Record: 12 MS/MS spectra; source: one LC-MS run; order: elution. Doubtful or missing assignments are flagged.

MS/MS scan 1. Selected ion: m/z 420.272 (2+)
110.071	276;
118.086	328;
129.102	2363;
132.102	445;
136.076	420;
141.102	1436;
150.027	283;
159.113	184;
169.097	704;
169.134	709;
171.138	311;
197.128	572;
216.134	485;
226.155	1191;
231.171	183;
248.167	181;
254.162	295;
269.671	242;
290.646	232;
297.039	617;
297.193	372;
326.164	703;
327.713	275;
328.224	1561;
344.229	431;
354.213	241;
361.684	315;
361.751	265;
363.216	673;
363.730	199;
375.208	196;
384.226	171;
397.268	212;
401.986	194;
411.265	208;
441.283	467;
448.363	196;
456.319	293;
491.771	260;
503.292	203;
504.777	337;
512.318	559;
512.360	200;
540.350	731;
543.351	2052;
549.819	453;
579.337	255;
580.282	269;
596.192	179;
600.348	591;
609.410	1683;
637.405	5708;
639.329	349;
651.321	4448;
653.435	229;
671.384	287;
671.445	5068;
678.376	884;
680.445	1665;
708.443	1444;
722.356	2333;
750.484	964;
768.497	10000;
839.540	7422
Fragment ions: 132.102 y1 | 231.171 y2 | 328.224 y3 | 456.319 y4 | 543.351 y5 | 671.445 y6 | 768.497 y7 | 169.097 b2 | 297.193 b3 | 384.226 b4 | 512.318 b5 | 708.443 b7 | 653.435 y6-H2O | 327.713 y6-NH3++ | 750.484 y7-H2O | 141.102 a2 | 680.445 a7 | 411.265 p-H2O++ | 839.540 p | 344.229 int KSK | 441.283 int PKSK | 637.405 int PKSKPV
Possible identities:
- APKSKPVL 99%
Share of listed intensity explained: 62%; Cleavages seen: 7 of 7; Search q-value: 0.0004

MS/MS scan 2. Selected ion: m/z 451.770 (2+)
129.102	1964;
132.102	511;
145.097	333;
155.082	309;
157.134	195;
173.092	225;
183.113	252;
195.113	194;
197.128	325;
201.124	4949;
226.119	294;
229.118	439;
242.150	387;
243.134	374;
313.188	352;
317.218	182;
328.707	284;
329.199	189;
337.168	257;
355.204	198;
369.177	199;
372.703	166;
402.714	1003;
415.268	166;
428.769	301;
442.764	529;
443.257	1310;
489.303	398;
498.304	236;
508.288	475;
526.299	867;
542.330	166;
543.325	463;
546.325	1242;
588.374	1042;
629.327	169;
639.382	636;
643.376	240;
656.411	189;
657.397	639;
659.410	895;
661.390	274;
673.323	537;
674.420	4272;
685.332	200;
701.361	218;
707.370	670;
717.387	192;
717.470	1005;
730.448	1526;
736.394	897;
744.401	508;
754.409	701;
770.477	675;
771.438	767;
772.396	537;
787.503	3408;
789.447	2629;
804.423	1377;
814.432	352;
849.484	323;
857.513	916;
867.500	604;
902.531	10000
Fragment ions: 132.102 y1 | 546.325 y5 | 674.420 y6 | 787.503 y7 | 229.118 b2 | 542.330 b5 | 643.376 b6 | 771.438 b7 | 242.150 y2-H2O | 243.134 y2-NH3 | 656.411 y6-H2O | 657.397 y6-NH3 | 328.707 y6-H2O++ | 329.199 y6-NH3++ | 770.477 y7-NH3 | 313.188 b6-H2O++ | 754.409 b7-NH3 | 201.124 a2 | 442.764 p-H2O++ | 443.257 p-NH3++ | 902.531 p | 415.268 int KKGT
Possible identities:
- DLKKGTQL 99%
Share of listed intensity explained: 57%; Cleavages seen: 6 of 7; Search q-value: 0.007
Likely co-fragmented peptide: VPSRSSSAL/2 at m/z 452.25, with 197.128 b2 | 701.361 b7 | 707.370 y7 | 772.396 b8 | 804.423 y8

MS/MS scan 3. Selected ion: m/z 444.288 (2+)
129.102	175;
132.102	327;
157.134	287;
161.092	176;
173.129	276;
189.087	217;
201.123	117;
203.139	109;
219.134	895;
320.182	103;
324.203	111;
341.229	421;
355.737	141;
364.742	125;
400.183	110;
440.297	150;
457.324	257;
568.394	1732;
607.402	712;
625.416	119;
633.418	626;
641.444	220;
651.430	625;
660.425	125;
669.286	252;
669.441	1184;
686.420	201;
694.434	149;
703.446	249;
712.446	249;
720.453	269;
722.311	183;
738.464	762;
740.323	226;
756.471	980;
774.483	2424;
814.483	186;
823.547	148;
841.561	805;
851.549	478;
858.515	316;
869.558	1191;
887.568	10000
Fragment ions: 132.102 y1 | 219.134 y2 | 320.182 y3 | 703.446 y6 | 341.229 b3 | 440.297 b4 | 568.394 b5 | 669.441 b6 | 756.471 b7 | 201.123 y2-H2O | 686.420 y6-NH3 | 324.203 b3-NH3 | 651.430 b6-H2O | 738.464 b7-H2O | 157.134 a2 | 641.444 a6 | 887.568 p
Possible identities:
- ALRVKTSL 55%
- LARKVTSL 45%
The evidence is split between these peptides.

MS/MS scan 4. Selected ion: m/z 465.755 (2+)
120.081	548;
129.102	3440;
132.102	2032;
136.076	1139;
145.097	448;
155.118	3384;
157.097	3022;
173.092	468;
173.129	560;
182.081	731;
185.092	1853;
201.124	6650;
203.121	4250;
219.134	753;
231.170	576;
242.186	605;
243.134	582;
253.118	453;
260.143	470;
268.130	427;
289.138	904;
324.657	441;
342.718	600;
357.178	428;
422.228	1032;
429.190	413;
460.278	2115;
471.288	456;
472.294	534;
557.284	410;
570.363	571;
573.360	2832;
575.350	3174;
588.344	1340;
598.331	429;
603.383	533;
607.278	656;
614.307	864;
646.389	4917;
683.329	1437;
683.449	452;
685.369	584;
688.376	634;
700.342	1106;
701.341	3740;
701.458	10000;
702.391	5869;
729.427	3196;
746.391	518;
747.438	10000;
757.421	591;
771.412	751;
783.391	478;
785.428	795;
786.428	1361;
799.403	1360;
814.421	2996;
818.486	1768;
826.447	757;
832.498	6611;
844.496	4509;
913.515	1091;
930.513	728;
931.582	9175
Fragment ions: 132.102 y1 | 231.170 y2 | 588.344 y5 | 702.391 y6 | 700.342 b6 | 799.403 b7 | 685.369 y6-NH3 | 201.124 a2 | 771.412 a7
Possible identities:
- DLNSRNVL 90%
Share of listed intensity explained: 16%; Cleavages seen: 4 of 7; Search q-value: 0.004
Likely co-fragmented peptide: SPTASRISL/2 at m/z 466.26, with 185.092 b2 | 219.134 y2 | 357.178 b4 | 575.350 y5 | 646.389 y6 | 747.438 y7

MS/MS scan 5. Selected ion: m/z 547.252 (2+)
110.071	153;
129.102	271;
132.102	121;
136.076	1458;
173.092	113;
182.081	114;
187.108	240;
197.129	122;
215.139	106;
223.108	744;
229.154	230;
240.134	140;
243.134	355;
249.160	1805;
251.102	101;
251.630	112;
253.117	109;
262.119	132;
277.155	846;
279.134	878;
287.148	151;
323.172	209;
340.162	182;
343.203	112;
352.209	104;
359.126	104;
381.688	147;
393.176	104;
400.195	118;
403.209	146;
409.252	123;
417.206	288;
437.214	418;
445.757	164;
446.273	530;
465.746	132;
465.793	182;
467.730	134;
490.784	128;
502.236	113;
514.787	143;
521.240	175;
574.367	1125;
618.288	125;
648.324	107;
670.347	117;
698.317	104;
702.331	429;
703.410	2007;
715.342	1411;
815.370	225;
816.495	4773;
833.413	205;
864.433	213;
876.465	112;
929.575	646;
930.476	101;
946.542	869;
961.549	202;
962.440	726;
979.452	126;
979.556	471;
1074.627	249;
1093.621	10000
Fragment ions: 182.081 y1 | 279.134 y2 | 393.176 y3 | 521.240 y4 | 618.288 y5 | 715.342 y6 | 251.102 b2 | 815.370 b7 | 698.317 y6-NH3 | 223.108 a2 | 136.076 Imm-Y
Possible identities:
- SYQPPQNPY 90%
Share of listed intensity explained: 15%; Cleavages seen: 7 of 8; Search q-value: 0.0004

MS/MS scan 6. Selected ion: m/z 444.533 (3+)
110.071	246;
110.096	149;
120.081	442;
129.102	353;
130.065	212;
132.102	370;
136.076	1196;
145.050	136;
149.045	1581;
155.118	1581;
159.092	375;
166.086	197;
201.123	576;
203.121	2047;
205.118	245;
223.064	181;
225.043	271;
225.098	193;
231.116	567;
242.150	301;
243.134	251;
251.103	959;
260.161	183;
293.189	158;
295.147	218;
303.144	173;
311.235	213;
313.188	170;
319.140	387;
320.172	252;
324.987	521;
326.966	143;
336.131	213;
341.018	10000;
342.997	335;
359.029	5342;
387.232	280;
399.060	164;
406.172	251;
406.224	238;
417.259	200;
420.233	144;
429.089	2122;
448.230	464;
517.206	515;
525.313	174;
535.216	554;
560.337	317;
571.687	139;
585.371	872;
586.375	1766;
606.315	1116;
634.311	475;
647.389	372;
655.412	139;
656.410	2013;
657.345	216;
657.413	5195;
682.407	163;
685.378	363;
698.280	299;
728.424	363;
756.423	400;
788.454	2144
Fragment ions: 319.140 y2 | 406.172 y3 | 535.216 y4 | 698.280 y5 | 320.172 b2 | 448.230 b3 | 634.311 b4 | 517.206 y4-H2O | 303.144 b2-NH3 | 420.233 a3 | 606.315 a4 | 110.071 Imm-H | 136.076 Imm-Y | 159.092 Imm-W
Possible identities:
- YRQWYESHY 90%
Share of listed intensity explained: 12%; Cleavages seen: 6 of 8; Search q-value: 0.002

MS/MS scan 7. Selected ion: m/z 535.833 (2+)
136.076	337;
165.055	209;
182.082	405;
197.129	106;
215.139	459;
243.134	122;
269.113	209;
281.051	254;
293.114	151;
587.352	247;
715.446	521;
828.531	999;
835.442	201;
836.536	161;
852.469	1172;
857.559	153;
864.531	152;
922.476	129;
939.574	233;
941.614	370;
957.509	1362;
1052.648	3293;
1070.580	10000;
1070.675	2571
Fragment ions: 587.352 y5 | 715.446 y6 | 828.531 y7 | 941.614 y8 | 243.134 b2 | 864.531 b7-H2O | 215.139 a2
Possible identities:
- ELLKRELGL 90%
Share of listed intensity explained: 12%; Cleavages seen: 4 of 8; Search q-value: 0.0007

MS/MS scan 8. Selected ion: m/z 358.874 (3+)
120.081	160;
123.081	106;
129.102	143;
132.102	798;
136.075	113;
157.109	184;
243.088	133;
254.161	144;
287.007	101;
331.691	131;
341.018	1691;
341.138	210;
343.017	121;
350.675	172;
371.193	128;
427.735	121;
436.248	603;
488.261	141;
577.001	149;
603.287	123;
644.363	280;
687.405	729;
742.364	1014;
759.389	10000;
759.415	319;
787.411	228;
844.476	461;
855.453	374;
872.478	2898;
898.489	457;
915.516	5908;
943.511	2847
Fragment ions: 132.102 y1 | 254.161 b2 | 488.261 b4 | 644.363 b5 | 759.389 b6 | 872.478 b7 | 943.511 b8 | 742.364 b6-NH3 | 371.193 b6-H2O++ | 855.453 b7-NH3 | 427.735 b7-H2O++ | 844.476 a7 | 915.516 a8 | 603.287 int PSFRD | 120.081 Imm-F
Possible identities:
- RPSFRDLAL 99%
Share of listed intensity explained: 82%; Cleavages seen: 6 of 8; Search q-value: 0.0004

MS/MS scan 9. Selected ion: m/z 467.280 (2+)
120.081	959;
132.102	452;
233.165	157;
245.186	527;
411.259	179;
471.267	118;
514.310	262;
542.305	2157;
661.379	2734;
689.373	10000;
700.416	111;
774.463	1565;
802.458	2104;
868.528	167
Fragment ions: 132.102 y1 | 245.186 y2 | 471.267 b5 | 542.305 b6 | 689.373 b7 | 802.458 b8 | 514.310 a6 | 661.379 a7 | 774.463 a8 | 120.081 Imm-F
Possible identities:
- ARATAAFIL 99%
Share of listed intensity explained: 97%; Cleavages seen: 4 of 8; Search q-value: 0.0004

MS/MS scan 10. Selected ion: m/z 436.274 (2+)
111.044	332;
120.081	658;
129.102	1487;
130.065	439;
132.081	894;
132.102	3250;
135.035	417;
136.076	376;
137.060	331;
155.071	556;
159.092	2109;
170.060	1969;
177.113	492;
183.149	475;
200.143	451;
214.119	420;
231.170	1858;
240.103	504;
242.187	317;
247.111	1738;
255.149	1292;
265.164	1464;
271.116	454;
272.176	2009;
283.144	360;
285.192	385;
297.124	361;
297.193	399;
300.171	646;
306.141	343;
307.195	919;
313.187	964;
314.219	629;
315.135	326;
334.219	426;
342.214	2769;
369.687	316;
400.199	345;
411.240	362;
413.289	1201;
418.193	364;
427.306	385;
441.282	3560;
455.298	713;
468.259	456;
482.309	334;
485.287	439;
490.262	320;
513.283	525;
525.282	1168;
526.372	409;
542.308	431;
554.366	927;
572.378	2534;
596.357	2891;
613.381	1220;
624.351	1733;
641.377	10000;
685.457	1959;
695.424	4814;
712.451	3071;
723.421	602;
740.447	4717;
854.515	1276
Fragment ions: 132.102 y1 | 231.170 y2 | 572.378 y6 | 685.457 y7 | 300.171 b2 | 485.287 b4 | 542.308 b5 | 641.377 b6 | 740.447 b7 | 411.240 b3-NH3 | 468.259 b4-NH3 | 525.282 b5-NH3 | 624.351 b6-NH3 | 723.421 b7-NH3 | 272.176 a2 | 613.381 a6 | 712.451 a7 | 214.119 int GGV | 242.187 int LK | 313.187 int GGVV | 342.214 int KGGV | 159.092 Imm-W
Possible identities:
- WLKGGVVL 99%
Share of listed intensity explained: 54%; Cleavages seen: 6 of 7; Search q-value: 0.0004

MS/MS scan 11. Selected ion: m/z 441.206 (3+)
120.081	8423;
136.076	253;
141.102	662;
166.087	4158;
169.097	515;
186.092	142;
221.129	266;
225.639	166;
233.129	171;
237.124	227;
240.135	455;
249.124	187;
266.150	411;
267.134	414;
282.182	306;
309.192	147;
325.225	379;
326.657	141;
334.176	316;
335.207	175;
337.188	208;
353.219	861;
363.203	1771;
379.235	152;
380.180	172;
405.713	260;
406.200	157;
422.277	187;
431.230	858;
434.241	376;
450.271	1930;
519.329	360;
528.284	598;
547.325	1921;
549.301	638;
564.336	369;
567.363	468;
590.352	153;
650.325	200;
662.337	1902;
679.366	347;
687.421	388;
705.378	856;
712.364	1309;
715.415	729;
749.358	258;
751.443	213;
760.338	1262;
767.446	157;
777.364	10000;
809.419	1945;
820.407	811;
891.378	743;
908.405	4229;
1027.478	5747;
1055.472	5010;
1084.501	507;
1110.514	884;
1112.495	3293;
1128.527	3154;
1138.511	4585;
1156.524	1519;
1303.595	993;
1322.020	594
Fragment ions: 166.087 y1 | 267.134 y2 | 662.337 b5 | 777.364 b6 | 908.405 b7 | 1055.472 b8 | 1156.524 b9 | 249.124 y2-H2O | 760.338 b6-NH3 | 380.180 b6-H2O++ | 891.378 b7-NH3 | 1138.511 b9-H2O | 1027.478 a8 | 1128.527 a9 | 120.081 Imm-F
Possible identities:
- FRRSDDMFTF 99%
Share of listed intensity explained: 64%; Cleavages seen: 5 of 9; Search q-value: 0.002
Likely co-fragmented peptide: APALPPPAF/2 at m/z 440.75, with 169.097 b2 | 237.124 y2 | 240.135 b3 | 334.176 y3 | 353.219 b4 | 431.230 y4 | 450.271 b5 | 528.284 y5 | 547.325 b6 | 715.415 b8

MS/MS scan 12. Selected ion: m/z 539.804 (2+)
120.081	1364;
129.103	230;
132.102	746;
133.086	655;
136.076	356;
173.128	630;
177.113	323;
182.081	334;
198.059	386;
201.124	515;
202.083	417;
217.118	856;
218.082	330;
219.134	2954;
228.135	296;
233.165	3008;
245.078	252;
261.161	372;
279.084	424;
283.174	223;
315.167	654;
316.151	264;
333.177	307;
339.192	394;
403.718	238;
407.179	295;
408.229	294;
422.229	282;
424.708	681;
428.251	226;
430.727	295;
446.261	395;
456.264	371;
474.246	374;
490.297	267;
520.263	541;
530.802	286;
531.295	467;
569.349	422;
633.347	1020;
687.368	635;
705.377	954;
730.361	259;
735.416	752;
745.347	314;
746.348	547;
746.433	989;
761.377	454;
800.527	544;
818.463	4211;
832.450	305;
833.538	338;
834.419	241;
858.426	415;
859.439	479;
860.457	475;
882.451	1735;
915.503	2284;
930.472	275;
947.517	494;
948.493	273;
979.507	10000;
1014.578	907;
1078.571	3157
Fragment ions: 132.102 y1 | 219.134 y2 | 333.177 y3 | 446.261 y4 | 800.527 y7 | 279.084 b2 | 407.179 b3 | 520.263 b4 | 633.347 b5 | 746.433 b6 | 201.124 y2-H2O | 315.167 y3-H2O | 316.151 y3-NH3 | 428.251 y4-H2O | 456.264 b4-CH4SO | 569.349 b5-CH4SO | 422.229 b7-NH3++ | 930.472 b8-NH3 | 530.802 p-H2O++ | 531.295 p-NH3++
Possible identities:
- MM(ox)KLIINSL 60%
- M(ox)MKLIINSL 40%
Too few site-determining ions to place the modification firmly.

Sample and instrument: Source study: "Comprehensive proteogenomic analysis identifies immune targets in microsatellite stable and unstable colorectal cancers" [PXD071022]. The origin of the sample is Homo sapiens. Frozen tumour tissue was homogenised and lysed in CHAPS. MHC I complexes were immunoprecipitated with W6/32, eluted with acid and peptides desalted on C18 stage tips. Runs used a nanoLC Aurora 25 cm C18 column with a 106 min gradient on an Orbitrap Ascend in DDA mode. Conditions of this sample: material: primary tumor tissue (colon); clinical group: colorectal adenocarcinoma; extract: HLA class I peptides (W6/32 immunoprecipitation). The analysis was done without digesting the sample with a protease. The mass spectrometer was Orbitrap Ascend.